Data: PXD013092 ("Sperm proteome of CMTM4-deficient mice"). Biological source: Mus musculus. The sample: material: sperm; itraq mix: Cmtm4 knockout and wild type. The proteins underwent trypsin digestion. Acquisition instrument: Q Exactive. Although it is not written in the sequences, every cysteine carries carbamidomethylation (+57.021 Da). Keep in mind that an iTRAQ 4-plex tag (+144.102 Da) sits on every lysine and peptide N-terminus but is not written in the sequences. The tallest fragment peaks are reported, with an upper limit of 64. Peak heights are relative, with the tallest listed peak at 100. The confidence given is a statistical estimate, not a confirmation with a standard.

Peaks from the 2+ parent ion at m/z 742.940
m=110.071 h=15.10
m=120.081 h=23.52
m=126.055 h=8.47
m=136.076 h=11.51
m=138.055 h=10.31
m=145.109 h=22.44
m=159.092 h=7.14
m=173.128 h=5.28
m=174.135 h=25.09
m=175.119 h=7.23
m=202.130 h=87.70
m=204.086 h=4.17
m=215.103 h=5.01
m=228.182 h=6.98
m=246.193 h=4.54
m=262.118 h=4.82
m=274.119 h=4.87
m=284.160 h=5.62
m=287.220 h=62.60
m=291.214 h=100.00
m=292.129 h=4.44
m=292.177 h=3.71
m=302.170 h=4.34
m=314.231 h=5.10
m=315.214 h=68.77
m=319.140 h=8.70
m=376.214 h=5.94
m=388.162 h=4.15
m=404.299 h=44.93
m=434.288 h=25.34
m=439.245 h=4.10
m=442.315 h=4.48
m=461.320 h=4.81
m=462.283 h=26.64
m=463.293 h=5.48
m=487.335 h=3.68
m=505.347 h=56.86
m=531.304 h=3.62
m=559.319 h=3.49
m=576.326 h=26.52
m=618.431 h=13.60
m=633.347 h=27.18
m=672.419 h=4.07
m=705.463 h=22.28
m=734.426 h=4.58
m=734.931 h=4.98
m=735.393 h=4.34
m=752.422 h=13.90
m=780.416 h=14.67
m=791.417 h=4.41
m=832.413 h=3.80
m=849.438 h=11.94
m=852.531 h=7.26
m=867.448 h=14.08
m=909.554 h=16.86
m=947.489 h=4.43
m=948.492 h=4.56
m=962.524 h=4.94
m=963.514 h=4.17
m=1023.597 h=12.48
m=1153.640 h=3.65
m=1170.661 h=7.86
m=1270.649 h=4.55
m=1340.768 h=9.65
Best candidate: GIFNGFSITLK
Est. probability: 99%
Other possibilities: none in contention
Molecular formula: C65[13C]6H113N15[15N]2O17
Intensity explained: 82%
Bond coverage: 10 of 10
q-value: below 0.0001
Protein match: Solute carrier family 25 member 3 (Slc25a3, Q8VEM8)
Protein's organism: Mus musculus
Peak identities: y1 = 291.214, y2 = 404.299, y3 = 505.347, y4 = 618.431, y5 = 705.463, y6 = 852.531, y7 = 909.554, y8 = 1023.597, y9 = 1170.661, b1 = 202.130, b2 = 315.214, b3 = 462.283, b4 = 576.326, b5 = 633.347, b6 = 780.416, b7 = 867.448, y3-H2O = 487.335, y9-NH3 = 1153.640, b7-H2O = 849.438, b8-H2O = 962.524, b8-NH3 = 963.514, a1 = 174.135, a2 = 287.220, a3 = 434.288, a6 = 752.422, precursor-NH3^2+ = 734.426, internal FN = 262.118, internal GFS-H2O = 274.119, internal SIT-H2O = 284.160, internal GFS = 292.129, internal SIT = 302.170, internal FNG = 319.140, imm(F) = 120.081, tag ion = 145.109, precursor-NH3^2+ 13C = 734.931